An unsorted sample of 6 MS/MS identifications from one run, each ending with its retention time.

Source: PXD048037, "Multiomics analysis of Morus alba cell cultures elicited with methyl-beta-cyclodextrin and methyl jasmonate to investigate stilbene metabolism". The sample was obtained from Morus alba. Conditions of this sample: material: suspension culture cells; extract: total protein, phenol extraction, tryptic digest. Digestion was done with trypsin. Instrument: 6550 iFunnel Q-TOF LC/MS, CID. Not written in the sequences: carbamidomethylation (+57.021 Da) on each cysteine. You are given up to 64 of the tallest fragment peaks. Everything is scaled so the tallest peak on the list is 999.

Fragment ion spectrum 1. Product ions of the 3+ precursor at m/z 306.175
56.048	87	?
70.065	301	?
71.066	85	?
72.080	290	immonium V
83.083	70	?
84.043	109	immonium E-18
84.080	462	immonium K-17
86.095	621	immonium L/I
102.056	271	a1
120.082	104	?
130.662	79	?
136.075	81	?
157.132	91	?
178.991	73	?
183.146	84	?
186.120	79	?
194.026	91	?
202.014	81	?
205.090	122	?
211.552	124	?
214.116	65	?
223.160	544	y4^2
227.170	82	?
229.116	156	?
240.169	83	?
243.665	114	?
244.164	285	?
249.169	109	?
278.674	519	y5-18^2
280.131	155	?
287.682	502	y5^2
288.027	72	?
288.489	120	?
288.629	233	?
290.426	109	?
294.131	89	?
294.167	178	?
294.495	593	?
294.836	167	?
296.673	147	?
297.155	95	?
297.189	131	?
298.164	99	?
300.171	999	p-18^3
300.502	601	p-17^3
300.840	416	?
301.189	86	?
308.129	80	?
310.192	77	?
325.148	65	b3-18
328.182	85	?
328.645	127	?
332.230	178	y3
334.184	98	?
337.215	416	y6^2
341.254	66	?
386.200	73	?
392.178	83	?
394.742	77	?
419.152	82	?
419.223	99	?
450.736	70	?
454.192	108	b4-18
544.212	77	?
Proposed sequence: ENVEIGKK (probable)
Eluted at 9.0 min

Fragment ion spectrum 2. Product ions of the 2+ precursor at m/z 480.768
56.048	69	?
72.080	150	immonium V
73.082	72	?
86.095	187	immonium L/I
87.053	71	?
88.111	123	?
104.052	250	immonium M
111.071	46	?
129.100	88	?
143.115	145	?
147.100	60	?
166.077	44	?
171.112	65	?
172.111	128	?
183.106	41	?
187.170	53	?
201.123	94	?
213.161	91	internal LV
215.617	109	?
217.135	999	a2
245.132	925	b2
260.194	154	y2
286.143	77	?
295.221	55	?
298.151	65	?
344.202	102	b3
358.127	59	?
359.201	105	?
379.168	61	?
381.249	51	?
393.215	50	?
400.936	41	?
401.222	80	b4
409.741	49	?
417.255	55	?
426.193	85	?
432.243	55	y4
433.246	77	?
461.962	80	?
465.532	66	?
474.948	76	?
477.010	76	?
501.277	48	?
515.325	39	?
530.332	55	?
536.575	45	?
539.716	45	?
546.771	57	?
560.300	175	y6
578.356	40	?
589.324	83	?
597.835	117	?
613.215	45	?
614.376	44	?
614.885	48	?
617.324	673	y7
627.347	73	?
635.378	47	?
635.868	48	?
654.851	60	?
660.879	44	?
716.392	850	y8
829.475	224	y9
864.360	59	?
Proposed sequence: MLVGGAGDIK (probable)
Eluted at 34.9 min

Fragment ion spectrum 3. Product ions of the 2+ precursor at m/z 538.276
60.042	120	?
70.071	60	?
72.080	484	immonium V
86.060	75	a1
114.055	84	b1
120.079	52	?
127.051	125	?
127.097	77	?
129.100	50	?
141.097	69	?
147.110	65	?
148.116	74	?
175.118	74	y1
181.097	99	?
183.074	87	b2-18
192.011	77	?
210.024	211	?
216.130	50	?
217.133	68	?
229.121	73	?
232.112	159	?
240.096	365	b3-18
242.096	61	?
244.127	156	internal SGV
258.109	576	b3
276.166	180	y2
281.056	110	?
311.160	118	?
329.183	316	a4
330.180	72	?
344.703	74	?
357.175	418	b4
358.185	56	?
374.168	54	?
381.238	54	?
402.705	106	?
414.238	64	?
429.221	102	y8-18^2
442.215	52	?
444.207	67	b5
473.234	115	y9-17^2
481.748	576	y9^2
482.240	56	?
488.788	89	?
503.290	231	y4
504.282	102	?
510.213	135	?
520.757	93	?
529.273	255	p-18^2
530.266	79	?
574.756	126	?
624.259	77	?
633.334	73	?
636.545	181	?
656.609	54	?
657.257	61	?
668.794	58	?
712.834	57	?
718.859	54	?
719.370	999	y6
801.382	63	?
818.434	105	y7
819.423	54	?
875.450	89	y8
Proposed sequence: [Acetyl]-ASGVSENLTR (secure)
Eluted at 31.6 min

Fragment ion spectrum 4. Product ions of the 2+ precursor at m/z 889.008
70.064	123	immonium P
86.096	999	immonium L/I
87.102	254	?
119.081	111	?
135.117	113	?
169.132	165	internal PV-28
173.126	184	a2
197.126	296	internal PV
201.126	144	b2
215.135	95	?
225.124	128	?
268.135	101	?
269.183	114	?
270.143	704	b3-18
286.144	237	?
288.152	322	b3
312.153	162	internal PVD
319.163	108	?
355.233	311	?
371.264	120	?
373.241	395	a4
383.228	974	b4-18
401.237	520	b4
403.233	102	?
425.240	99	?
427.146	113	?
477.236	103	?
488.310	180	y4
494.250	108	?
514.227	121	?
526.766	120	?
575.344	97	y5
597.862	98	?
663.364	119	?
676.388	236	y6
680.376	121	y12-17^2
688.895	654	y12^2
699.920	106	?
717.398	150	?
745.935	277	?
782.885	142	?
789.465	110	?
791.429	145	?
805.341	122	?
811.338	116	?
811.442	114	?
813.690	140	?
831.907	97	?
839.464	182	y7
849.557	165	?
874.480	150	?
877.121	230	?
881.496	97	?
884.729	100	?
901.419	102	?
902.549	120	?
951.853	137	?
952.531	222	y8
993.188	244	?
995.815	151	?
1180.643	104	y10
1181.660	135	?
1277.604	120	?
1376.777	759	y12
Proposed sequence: ISSIPVDLIYTSSLIR (secure)
Eluted at 92.7 min

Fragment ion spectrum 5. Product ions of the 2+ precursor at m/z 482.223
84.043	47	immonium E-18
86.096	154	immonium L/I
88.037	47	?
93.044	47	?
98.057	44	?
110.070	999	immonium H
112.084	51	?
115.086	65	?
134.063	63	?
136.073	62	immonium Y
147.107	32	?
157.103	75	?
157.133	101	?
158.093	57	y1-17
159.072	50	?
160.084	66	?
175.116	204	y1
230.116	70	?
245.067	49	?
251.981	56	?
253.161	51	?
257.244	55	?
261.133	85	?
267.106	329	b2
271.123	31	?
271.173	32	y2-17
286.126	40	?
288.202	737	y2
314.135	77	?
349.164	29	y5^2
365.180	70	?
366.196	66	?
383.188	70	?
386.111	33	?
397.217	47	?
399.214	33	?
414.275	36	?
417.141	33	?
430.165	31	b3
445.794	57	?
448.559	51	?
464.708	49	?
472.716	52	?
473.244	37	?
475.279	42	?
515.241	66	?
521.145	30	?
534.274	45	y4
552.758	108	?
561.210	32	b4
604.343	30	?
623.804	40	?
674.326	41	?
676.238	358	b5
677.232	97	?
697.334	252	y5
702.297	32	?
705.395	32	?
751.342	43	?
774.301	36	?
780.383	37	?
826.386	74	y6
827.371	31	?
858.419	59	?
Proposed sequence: HEYMDLR (secure)
Eluted at 24.7 min

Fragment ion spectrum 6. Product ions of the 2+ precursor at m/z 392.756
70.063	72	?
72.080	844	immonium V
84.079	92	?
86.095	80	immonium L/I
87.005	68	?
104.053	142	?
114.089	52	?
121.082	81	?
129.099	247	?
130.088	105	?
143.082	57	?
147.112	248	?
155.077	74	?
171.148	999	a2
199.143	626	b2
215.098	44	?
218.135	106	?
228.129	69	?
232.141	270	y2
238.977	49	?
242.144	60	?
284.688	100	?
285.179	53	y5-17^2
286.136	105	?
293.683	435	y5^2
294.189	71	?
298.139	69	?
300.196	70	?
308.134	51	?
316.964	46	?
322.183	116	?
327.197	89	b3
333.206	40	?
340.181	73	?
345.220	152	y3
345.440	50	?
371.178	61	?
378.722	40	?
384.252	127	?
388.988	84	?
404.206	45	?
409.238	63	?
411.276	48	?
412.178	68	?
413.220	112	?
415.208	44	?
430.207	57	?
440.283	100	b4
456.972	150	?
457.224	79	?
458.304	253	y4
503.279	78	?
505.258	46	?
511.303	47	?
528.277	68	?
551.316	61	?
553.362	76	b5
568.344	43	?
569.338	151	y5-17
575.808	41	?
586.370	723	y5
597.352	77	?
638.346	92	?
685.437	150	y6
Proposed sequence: VVQILGR (probable)
Eluted at 35.9 min